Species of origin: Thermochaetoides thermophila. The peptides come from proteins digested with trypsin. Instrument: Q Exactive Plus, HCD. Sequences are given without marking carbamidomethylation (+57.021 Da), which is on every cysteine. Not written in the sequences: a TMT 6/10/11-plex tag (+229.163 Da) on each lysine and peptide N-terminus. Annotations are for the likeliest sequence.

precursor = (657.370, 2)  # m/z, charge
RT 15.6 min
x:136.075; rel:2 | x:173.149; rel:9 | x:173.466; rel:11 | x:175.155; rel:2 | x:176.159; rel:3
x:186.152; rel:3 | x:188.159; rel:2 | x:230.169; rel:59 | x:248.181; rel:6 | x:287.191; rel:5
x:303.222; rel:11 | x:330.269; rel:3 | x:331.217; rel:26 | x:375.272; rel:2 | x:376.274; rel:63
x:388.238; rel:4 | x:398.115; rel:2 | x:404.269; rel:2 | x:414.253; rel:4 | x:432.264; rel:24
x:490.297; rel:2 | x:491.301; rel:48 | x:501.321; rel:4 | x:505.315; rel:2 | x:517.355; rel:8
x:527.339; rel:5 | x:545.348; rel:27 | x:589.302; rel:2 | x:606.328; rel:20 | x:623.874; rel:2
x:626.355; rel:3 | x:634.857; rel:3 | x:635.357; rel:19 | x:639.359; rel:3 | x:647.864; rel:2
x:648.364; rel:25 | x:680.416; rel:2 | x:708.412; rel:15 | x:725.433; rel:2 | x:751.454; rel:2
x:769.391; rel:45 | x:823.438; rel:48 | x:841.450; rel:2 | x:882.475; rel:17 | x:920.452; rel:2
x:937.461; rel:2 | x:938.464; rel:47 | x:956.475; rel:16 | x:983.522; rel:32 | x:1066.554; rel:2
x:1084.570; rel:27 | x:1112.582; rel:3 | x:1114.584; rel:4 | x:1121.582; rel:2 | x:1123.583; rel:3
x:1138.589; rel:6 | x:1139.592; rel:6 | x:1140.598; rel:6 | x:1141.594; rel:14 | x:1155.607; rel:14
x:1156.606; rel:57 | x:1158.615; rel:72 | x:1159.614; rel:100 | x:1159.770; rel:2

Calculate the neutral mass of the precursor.
It is 1312.725 Da, since (m/z − 1.00728) × 2 gives that value.

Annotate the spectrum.
376.274: y1 | 491.301: y2 | 606.328: y3 | 769.391: y4 | 882.475: y5 | 983.522: y6 | 331.217: b1 | 432.264: b2 | 545.348: b3 | 708.412: b4 | 823.438: b5 | 938.464: b6 | 589.302: y3-NH3 | 414.253: b2-H2O | 527.339: b3-H2O | 920.452: b6-H2O | 303.222: a1 | 404.269: a2 | 517.355: a3 | 680.416: a4 | 648.364: precursor-H2O^2 | 136.075: imm(Y) | 230.169: whole tag

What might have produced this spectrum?
TTIYDDK
Estimated confidence: high

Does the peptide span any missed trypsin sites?
Zero missed sites.

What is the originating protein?
Glutamate carboxypeptidase-like protein (CTHT_0040340, G0S9Y6, Chaetomium thermophilum), residues 379 to 385.